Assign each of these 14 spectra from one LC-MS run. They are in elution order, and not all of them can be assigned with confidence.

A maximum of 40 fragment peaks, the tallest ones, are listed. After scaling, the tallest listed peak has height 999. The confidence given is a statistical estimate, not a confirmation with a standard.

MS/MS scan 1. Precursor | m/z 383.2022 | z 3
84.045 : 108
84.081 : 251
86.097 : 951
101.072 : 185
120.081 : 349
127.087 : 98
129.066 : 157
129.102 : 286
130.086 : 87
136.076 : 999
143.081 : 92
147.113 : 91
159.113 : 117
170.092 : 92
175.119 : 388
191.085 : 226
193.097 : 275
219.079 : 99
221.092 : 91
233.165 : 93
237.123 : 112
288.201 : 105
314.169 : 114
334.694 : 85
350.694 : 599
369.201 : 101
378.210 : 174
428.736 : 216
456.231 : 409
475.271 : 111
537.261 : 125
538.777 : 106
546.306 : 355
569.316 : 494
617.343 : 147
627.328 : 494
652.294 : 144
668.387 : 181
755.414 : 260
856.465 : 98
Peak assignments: 175.119: y1; 369.201: y2; 456.231: y3; 569.316: y4; 668.387: y5; 334.694: y5++; 755.414: y6; 378.210: y6++; 856.465: y7; 428.736: y7++; 538.777: y9++; 129.066: b2; 101.072: a2; 193.097: int. GY-CO; 221.092: int. GY; 86.097: L/I immonium; 136.076: Y immonium
Peptide call: AGYTSVISH[Carbamidomethyl]R
Est. probability: 75%
Precursor neutral mass: 1146.585 Da

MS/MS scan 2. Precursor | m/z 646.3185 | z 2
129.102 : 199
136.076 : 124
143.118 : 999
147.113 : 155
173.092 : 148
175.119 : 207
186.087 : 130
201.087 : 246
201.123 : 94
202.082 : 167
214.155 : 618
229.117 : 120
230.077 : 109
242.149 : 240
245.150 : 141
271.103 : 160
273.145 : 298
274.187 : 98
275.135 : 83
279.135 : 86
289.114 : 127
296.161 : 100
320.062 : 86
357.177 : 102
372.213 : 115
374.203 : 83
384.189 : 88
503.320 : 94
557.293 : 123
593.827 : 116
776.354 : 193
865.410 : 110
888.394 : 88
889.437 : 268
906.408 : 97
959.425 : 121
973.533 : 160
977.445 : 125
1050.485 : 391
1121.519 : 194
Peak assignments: 147.113: y1; 865.410: y7; 1050.485: y9; 1121.519: y10; 242.149: b2; 129.102: y1-H2O; 143.118: a1; 214.155: a2
Peptide call: [Carbamidomethyl]-LAGQEDNNFVK
Est. probability: 35%
Precursor neutral mass: 1290.622 Da

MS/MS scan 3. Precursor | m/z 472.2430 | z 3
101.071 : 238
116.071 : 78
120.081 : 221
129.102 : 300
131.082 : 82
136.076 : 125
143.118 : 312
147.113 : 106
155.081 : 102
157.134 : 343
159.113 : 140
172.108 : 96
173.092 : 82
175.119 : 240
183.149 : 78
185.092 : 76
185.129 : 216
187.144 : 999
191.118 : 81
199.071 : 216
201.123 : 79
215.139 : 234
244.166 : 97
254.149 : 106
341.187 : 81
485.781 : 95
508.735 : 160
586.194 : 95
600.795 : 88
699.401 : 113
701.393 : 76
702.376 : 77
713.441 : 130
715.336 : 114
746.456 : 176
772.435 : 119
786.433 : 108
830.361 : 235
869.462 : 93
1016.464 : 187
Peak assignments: 147.113: y1; 715.336: y6; 830.361: y7; 1016.464: y9; 508.735: y9++; 600.795: y11++; 215.139: b2; 129.102: y1-H2O; 187.144: a2
Peptide call: TIALSVDSAESH[Carbamidomethyl]K
Est. probability: 70%
Precursor neutral mass: 1413.707 Da

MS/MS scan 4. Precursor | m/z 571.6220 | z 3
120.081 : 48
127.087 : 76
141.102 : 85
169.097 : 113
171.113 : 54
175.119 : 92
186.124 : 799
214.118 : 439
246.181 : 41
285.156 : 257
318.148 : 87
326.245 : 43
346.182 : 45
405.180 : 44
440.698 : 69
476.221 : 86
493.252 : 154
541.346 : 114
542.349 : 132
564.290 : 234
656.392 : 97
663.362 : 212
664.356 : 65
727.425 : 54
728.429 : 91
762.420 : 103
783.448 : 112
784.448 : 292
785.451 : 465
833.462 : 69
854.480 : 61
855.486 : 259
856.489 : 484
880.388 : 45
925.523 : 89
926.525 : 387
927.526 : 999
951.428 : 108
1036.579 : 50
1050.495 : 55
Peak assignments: 175.119: y1; 346.182: y3; 493.252: y4; 564.290: y5; 663.362: y6; 762.420: y7; 833.462: y8; 405.180: b7++; 880.388: b8; 440.698: b8++; 951.428: b9; 476.221: b9++; 1050.495: b10; 120.081: F immonium
Peptide call: [Carbamidomethyl]-EAHASQQAAVVAFGNR
Est. probability: 35%
Could also be: EAH[Carbamidomethyl]ASQQAAVVAFGNR, probability 25%
Precursor neutral mass: 1711.844 Da

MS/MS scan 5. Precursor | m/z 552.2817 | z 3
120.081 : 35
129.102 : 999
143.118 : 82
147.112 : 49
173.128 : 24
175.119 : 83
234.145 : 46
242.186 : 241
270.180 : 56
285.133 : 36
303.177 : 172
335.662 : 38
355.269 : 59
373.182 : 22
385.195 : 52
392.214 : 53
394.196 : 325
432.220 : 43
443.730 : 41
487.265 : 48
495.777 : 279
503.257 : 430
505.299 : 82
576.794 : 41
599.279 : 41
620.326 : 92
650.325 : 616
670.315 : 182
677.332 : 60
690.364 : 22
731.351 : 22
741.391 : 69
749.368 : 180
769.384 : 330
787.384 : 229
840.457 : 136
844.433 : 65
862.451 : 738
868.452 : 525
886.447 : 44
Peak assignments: 175.119: y1; 303.177: y2; 432.220: y3; 503.257: y4; 650.325: y5; 787.384: y6; 394.196: y6++; 886.447: y7; 443.730: y7++; 373.182: b3; 769.384: b7; 385.195: b7++; 868.452: b8; 576.794: b10++; 741.391: a7; 840.457: a8; 285.133: int. HF; 120.081: F immonium
Peptide call: SERPS[Formyl]AIVHFAEQR
Est. probability: 80%
Precursor neutral mass: 1653.823 Da

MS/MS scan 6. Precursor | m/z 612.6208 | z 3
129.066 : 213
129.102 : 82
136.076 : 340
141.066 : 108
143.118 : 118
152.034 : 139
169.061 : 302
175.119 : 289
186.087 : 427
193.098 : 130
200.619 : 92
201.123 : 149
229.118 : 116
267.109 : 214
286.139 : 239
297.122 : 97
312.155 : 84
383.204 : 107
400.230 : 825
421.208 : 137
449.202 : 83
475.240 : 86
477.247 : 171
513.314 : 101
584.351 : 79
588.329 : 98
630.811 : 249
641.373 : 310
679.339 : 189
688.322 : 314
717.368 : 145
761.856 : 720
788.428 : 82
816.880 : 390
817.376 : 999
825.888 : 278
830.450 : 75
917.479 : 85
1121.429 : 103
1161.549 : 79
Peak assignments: 175.119: y1; 400.230: y3; 200.619: y3++; 513.314: y4; 584.351: y5; 641.373: y6; 630.811: y10++; 688.322: y11++; 761.856: y12++; 825.888: y13++; 186.087: b2; 383.204: y3-NH3; 816.880: y13-H2O++; 817.376: y13-NH3++; 169.061: b2-NH3; 297.122: b3-NH3; 129.066: int. GA; 136.076: Y immonium
Peptide call: GQQFDDH[Carbamidomethyl]YFGAIPQR
Est. probability: 60%
Could also be: GQQFDD[Carbamidomethyl]HYFGAIPQR, probability 15%
Precursor neutral mass: 1834.841 Da

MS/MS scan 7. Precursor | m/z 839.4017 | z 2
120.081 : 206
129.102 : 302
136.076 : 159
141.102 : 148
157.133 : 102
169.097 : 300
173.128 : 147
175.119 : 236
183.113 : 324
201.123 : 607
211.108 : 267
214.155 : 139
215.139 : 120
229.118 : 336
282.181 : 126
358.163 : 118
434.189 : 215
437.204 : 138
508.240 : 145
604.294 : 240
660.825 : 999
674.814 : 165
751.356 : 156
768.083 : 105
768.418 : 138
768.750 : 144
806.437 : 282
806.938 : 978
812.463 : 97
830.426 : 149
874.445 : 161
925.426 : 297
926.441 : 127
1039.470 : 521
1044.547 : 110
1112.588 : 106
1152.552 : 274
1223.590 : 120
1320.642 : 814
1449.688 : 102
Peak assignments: 434.189: y4; 604.294: y6; 751.356: y7; 925.426: y9; 1039.470: y10; 1152.552: y11; 1223.590: y12; 1320.642: y13; 660.825: y13++; 1449.688: y14; 229.118: b2; 358.163: b3; 211.108: b2-H2O; 437.204: b4-H2O; 508.240: b5-H2O; 201.123: a2; 141.102: int. PA-CO; 169.097: int. PA; 282.181: int. PAL; 120.081: F immonium
Peptide call: EVEPALNSSFGLGS[Formyl]KD
Est. probability: 85%
Elemental formula: C72H112N18O28
Explained intensity: 60%
Precursor neutral mass: 1676.789 Da
Order not fixed by the main ion series: E1-V2, G11-L12, G13-D16

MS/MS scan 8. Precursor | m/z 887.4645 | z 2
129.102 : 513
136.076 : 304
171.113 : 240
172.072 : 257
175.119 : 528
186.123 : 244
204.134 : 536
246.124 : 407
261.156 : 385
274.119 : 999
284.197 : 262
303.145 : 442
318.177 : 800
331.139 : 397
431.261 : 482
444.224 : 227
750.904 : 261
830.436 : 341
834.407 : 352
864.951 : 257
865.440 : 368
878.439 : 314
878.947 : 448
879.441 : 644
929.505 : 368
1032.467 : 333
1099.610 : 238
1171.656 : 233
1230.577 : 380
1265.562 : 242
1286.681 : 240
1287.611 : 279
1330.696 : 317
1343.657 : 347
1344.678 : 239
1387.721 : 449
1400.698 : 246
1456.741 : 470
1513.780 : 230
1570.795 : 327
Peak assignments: none made
Peptide call: no confident match
Precursor neutral mass: 1772.914 Da

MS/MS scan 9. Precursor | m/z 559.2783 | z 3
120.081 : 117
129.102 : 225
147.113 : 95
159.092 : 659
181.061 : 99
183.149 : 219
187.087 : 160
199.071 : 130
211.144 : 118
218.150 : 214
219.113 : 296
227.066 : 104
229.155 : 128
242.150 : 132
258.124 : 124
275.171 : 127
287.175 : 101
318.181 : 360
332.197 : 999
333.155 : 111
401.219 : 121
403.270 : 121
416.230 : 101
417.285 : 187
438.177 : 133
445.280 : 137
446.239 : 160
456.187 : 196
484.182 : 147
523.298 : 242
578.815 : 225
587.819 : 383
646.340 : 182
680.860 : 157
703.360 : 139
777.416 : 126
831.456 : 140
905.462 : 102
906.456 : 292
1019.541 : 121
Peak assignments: 147.113: y1; 218.150: y2; 646.340: y5; 703.360: y6; 831.456: y7; 416.230: y7++; 523.298: y9++; 587.819: y10++; 680.860: y11++; 129.102: y1-H2O; 578.815: y10-H2O++; 227.066: b2-H2O; 484.182: b4-H2O; 159.092: W immonium
Peptide call: EDAWETLKGE[Carbamidomethyl]LEAK
Est. probability: 30%
Could also be: EDAWETLKGELE[Carbamidomethyl]AK, probability 30%; EDAWETLK[Carbamidomethyl]GELEAK, probability 10%
Precursor neutral mass: 1674.813 Da

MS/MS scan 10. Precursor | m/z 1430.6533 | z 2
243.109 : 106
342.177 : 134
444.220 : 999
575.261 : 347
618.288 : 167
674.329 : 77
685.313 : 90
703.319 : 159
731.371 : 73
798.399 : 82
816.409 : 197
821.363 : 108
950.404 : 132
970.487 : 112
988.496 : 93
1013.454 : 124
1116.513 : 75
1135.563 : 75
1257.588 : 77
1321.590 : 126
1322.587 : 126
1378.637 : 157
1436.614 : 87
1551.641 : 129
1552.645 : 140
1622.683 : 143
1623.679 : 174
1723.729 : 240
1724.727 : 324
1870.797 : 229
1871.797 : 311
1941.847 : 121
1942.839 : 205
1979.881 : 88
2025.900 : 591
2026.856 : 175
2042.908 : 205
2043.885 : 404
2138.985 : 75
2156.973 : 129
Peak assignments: 444.220: y4; 674.329: y6; 821.363: y7; 950.404: y8; 1321.590: y12; 1436.614: y13; 1551.641: y14; 1622.683: y15; 1723.729: y16; 1870.797: y17; 1941.847: y18; 575.261: b6; 703.319: b7; 816.409: b8; 988.496: b10; 1135.563: b11; 1257.588: y12-CH4SO; 685.313: b7-H2O; 798.399: b8-H2O; 970.487: b10-H2O; 1322.587: y12 13C; 1552.645: y14 13C; 1623.679: y15 13C; 1724.727: y16 13C; 1871.797: y17 13C; 1942.839: y18 13C
Peptide call: TTDVTGQITAFTADDGTNVEM[Oxidation]VMPGDR picked at isotope +2
Est. probability: 99%
Elemental formula: C117H188N32O47S2
Explained intensity: 66%
Precursor neutral mass: 2859.292 Da (M+2 peak)
Order not fixed by the main ion series: T1-G6, G16-V19, V22-M23, P24-R27

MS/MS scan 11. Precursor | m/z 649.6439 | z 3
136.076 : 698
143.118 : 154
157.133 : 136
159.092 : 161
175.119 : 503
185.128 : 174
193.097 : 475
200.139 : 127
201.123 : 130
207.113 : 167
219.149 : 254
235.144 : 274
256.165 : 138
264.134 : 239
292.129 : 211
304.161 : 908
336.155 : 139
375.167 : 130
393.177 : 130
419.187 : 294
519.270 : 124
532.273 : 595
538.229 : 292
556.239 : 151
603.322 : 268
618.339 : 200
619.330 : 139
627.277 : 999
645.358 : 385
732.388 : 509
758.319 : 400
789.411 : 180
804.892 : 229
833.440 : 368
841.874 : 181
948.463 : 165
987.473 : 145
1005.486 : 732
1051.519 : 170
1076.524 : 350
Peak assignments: 175.119: y1; 304.161: y2; 419.187: y3; 532.273: y4; 645.358: y5; 732.388: y6; 833.440: y7; 948.463: y8; 1005.486: y9; 1076.524: y10; 292.129: b2; 393.177: b3; 556.239: b4; 627.277: b5; 758.319: b6; 987.473: y9-H2O; 375.167: b3-H2O; 538.229: b4-H2O; 193.097: a1; 264.134: a2; 157.133: int. LA-CO; 185.128: int. LA; 201.123: int. SI; 336.155: int. ATY; 136.076: Y immonium
Peptide call: [Carbamidomethyl]-YATYAMLAGDTSILDER
Est. probability: 75%
Precursor neutral mass: 1945.910 Da

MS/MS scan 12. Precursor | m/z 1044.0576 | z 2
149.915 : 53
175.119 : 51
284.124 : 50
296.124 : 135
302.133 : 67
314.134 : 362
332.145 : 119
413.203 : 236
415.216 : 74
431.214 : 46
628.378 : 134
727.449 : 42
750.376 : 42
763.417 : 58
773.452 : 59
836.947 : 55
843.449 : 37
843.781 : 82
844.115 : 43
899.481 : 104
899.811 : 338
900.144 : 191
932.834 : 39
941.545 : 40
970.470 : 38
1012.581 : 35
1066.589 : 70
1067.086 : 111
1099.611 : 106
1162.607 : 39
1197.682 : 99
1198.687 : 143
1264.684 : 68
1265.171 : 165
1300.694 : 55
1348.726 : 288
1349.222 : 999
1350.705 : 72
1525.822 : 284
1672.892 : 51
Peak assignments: 175.119: y1; 628.378: y6; 727.449: y7; 941.545: y9; 1012.581: y10; 1099.611: y11; 1525.822: y15; 763.417: y15++; 1672.892: y16; 836.947: y16++; 302.133: b3; 415.216: b4; 284.124: b3-H2O; 296.124: int. PDT-H2O; 314.134: int. PDT
Peptide call: ATQ[Deamidated]IFPDTLSADVVPALTAR
Est. probability: 85%
Elemental formula: C93H151N23O31
Explained intensity: 30%
Precursor neutral mass: 2086.101 Da
Order not fixed by the main ion series: A1-Q3, P6-L9, D12-V13, P15-A19

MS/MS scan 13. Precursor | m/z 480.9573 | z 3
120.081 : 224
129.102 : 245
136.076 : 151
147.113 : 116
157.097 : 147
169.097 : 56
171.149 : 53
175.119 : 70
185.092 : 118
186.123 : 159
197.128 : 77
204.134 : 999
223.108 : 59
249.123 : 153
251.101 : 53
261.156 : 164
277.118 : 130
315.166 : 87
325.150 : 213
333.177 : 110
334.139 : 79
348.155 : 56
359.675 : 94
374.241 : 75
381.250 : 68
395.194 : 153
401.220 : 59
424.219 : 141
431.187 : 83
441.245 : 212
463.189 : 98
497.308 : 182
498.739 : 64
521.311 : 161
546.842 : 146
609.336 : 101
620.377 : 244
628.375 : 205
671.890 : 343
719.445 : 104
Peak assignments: 147.113: y1; 261.156: y2; 374.241: y3; 521.311: y4; 620.377: y5; 719.445: y6; 441.245: b4; 609.336: b6; 129.102: y1-H2O; 325.150: b3-NH3; 424.219: b4-NH3; 381.250: int. VPAL; 120.081: F immonium
Peptide call: [Carbamidomethyl]-QVGVPALVVFLNK
Est. probability: 70%
Precursor neutral mass: 1439.850 Da

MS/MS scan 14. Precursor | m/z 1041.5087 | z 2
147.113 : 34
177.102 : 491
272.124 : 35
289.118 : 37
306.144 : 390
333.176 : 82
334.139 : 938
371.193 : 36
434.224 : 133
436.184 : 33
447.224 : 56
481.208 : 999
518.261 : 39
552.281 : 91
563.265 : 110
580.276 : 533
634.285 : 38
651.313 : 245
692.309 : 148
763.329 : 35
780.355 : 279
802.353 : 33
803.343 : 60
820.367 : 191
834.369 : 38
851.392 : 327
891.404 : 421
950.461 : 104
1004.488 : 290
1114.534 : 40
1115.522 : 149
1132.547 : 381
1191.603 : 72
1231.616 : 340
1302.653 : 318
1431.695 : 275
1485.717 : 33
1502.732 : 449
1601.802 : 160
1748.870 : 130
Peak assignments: 147.113: y1; 333.176: y3; 434.224: y4; 563.265: y5; 692.309: y6; 820.367: y7; 891.404: y8; 1004.488: y9; 1132.547: y10; 1231.616: y11; 1302.653: y12; 1431.695: y13; 1502.732: y14; 1601.802: y15; 1748.870: y16; 334.139: b2; 481.208: b3; 580.276: b4; 651.313: b5; 780.355: b6; 851.392: b7; 950.461: b8; 1191.603: b10; 802.353: y7-H2O; 803.343: y7-NH3; 1114.534: y10-H2O; 1115.522: y10-NH3; 1485.717: y14-NH3; 177.102: a1; 306.144: a2; 552.281: a4; 272.124: int. AEA; 371.193: int. VAEA; 447.224: int. EFVA
Peptide call: [Carbamidomethyl]-FEFVAEAVQLAQEETGEK
Est. probability: 50%
Could also be: FE[Carbamidomethyl]FVAEAVQLAQEETGEK, probability 20%
Precursor neutral mass: 2081.003 Da

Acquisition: The protease here was trypsin. Instrument: Q Exactive, HCD.